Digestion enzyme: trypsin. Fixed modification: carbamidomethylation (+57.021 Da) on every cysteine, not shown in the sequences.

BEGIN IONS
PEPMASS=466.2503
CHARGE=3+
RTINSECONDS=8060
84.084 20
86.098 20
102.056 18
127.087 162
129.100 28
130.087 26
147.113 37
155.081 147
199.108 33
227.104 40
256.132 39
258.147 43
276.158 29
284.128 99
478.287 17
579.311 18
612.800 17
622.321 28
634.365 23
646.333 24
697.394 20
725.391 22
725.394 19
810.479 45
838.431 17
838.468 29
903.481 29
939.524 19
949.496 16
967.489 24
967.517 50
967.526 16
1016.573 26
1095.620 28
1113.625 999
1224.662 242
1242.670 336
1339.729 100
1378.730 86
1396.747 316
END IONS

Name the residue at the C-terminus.
The residue is lysine (K).

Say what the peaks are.
84.084 -> Imm-K-NH3 | 86.098 -> Imm-L/I | 102.056 -> Imm-E | 127.087 -> a2 | 130.087 -> y1-NH3 | 147.113 -> y1 | 155.081 -> b2 | 199.108 -> internal TP | 227.104 -> internal PE | 256.132 -> a3 | 258.147 -> y2-H2O | 276.158 -> y2 | 284.128 -> b3 | 646.333 -> y5 | 725.391 -> internal PLRTPC | 903.481 -> y7 | 1016.573 -> y8 | 1095.620 -> y9-H2O | 1113.625 -> y9 | 1224.662 -> y10-H2O | 1242.670 -> y10 | 1339.729 -> y11 | 1396.747 -> precursor

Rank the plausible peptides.
#1 GPEPLRTPCLEK	very strong

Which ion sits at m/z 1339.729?
Peak at m/z 1339.729, assigned y11: the last 11 residues (PEPLRTPCLEK), charge 1+.

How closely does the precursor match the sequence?
Calc. m/z 466.2466, error +7.9 ppm.

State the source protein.
Nidogen 2 L homeolog isoform X1 (nid2.L, A0A8J0TF48), residues 1099 to 1110; number of other genes with the same peptide: 2.